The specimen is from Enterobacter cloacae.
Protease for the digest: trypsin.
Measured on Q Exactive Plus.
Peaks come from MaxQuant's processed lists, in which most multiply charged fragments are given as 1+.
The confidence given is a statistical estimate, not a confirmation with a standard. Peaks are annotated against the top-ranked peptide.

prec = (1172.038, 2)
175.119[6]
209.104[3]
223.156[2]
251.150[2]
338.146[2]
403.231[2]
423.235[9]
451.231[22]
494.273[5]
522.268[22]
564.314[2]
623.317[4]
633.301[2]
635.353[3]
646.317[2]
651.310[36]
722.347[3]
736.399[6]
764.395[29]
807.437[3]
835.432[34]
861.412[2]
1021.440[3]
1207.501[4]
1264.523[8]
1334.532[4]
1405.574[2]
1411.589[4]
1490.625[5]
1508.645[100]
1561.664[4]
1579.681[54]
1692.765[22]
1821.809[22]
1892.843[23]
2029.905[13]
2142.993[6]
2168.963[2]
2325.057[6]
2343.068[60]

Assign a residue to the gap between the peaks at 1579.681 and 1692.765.
Subtraction gives 113.084, which matches the residue mass of leucine or isoleucine (L/I) (113.084).

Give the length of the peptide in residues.
It has 21 residues.

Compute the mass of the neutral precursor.
The expression (m/z − 1.00728) × 2 evaluates to 2342.061 Da.

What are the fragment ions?
y1 +R (175.119); y3 +ID (403.231); y5 +NE (646.317); y7 +SQ (861.412); y8 +C(+57.02) (1021.440); y10 +GE (1207.501); y11 +G (1264.523); y12 +F (1411.589); y13 +P (1508.645); y14 +A (1579.681); y15 +I (1692.765); y16 +E (1821.809); y17 +A (1892.843); y18 +H (2029.905); y19 +L (2142.993); b4 (451.231); b5 +A (522.268); b6 +E (651.310); b7 +I (764.395); b8 +A (835.432); b20 (2168.963); y13-18 (1490.625); y14-18 (1561.664); b6-18 (633.301); a4 (423.235); a5 (494.273); a6 (623.317); a7 (736.399); a8 (807.437); precursor (2343.068); internal-HA (209.104); internal-LH-28 (223.156); internal-LH (251.150); internal-HAE (338.146)

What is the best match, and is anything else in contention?
AELHAEIAPFGGEC(+57.02)SQNEIDR (firm)